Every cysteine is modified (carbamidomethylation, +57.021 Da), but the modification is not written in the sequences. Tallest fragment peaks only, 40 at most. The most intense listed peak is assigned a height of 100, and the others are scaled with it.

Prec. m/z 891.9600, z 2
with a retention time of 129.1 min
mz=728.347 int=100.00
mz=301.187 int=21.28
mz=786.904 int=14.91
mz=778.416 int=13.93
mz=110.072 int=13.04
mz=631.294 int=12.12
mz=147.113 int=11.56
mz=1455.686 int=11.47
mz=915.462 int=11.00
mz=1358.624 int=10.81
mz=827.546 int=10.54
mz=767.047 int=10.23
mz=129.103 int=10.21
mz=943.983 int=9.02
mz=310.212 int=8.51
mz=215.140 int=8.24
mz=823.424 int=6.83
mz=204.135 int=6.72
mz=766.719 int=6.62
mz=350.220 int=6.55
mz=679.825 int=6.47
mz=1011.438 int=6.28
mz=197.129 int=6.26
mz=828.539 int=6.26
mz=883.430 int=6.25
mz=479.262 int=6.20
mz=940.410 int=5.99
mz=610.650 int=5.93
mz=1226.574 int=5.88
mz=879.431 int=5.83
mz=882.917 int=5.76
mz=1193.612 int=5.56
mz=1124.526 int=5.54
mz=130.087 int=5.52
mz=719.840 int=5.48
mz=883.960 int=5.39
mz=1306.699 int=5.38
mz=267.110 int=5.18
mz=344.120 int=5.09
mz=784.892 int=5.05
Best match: ITIPPHLAYGENGTGDK - 99%
Formula: C79H123N21O26
Theoretical neutral mass: 1781.8948 Da
Error: +6.0 ppm
Taxon: Homo sapiens
Ions assigned: immonium H at 110.072, y1-H2O+ at 129.103, y1-NH3+ at 130.087, y1+ at 147.113, b2-H2O+ at 197.129, b2+ at 215.140, b3-H2O+ at 310.212, y12++ at 631.294, y13++ at 679.825, y14-NH3++ at 719.840, y14++ at 728.347, y15++ at 784.892, prec-NH3++ at 883.430, y9+ at 940.410, y10+ at 1011.438, y11+ at 1124.526, b12+ at 1306.699, y13+ at 1358.624, y14+ at 1455.686

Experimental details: The sample was prepared from Homo sapiens. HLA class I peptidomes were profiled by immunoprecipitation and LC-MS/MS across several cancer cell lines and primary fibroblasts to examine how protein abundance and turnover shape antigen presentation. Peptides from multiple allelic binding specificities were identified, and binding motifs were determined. The sample: material: cells; extract: HLA class I bound peptides (immunoprecipitation); fraction: SCX fraction 2. Fragment ions were generated by HCD.